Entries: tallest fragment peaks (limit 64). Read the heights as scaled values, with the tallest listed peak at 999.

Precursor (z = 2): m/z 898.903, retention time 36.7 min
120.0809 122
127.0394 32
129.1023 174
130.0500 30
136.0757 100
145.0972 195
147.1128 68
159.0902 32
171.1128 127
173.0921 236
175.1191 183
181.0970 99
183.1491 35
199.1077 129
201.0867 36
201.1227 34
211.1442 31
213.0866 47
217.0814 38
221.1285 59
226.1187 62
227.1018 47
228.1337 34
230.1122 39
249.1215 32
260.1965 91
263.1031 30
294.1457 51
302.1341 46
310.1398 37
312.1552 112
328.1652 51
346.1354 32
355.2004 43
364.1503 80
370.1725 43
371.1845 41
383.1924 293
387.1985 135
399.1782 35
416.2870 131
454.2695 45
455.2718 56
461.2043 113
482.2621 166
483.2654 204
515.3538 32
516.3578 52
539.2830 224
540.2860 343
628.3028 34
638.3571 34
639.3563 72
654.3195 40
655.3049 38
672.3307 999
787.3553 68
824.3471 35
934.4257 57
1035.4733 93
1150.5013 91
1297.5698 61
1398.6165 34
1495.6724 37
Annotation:
  175.1191 y1 +R
  387.1985 y3 +PD
  672.3307 y6 +PST
  787.3553 y7 +D
  934.4257 y8 +F
  1035.4733 y9 +T
  1150.5013 y10 +D
  1297.5698 y11 +F
  1398.6165 y12 +T
  1495.6724 y13 +P
  173.0921 b2 +TA
  302.1341 b3 +E
  370.1725 y3-NH3
  654.3195 y6-H2O
  655.3049 y6-NH3
  145.0972 a2
  364.1503 int TFD
  383.1924 int PSTP
  461.2043 int PTFD
  120.0809 F immonium
Matches:
1. TAEPTFDTFDPSTPDR - 99%
Elemental formula: C78H113N19O30
Calculated mass: 1795.7901 Da
Intensity explained: 48%
Bond coverage: 11 of 15
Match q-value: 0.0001
Residues the ladder does not order: T1-A2, P11-T13, P14-D15

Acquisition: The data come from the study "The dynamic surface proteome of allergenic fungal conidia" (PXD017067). Experimental condition: organism: Alternaria alternata; material: resting conidia. Digested with trypsin. Recorded on Q Exactive.